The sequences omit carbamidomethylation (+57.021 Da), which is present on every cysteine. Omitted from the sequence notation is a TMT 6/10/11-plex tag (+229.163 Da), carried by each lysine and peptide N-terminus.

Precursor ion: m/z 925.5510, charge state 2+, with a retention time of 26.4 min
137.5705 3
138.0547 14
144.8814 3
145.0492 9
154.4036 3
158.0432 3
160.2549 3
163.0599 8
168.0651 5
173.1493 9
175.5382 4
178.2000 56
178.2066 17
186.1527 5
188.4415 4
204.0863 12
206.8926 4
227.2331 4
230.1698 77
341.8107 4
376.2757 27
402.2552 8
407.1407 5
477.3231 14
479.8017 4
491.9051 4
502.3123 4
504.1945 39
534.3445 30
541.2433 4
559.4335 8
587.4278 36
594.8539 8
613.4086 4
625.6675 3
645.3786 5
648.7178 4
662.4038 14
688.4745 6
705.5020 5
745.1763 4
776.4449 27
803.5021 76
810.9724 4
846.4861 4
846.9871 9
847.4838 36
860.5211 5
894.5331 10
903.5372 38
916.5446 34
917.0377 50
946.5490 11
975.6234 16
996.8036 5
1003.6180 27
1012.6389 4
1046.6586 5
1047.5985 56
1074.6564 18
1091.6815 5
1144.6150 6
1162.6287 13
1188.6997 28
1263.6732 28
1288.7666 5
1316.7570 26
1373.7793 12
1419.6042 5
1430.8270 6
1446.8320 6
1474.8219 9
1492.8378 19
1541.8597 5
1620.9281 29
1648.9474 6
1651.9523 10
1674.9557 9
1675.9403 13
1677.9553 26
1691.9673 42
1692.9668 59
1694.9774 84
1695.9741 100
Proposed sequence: KTDTVANQGTK
Estimated confidence: 0.99
Modifications: only the fixed ones | Calculated monoisotopic mass: 1849.0878 Da | Precursor mass error: -0.2 ppm | Share of listed intensity explained: 49% | Backbone bonds with an ion: 10 of 10 | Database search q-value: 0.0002 | Organism: Mus musculus | Measured neutral mass: 1849.087 Da | Residues whose order the peaks leave open: none
Annotation: whole tag = 230.1698; y1 = 376.2757; y2 = 477.3231; b5++ = 502.3123; y3 = 534.3445; a1 = 559.4335; b1 = 587.4278; b7++ = 594.8539; y4-NH3 = 645.3786; y4 = 662.4038; b2 = 688.4745; y5 = 776.4449; b3 = 803.5021; y6 = 847.4838; precursor-H2O++ = 916.5446; precursor-NH3++ = 917.0377; y7 = 946.5490; a5 = 975.6234; b5 = 1003.6180; a6 = 1046.6586; y8 = 1047.5985; b6 = 1074.6564; y9-H2O = 1144.6150; y9 = 1162.6287; b7 = 1188.6997; y10 = 1263.6732; a8 = 1288.7666; b8 = 1316.7570; b9 = 1373.7793; a10 = 1446.8320; b10 = 1474.8219

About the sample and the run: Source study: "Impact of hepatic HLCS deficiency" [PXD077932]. Derived from Mus musculus. The sample: run type: fraction series; material: liver; genotype: Hlcs floxed; time: 24 h fasted; tmt mix: eGFP-injected control and iCre-injected Hlcs liver knockout; fraction: 7. Protein cleavage by trypsin. Fragmentation: HCD; instrument: Orbitrap Fusion Lumos.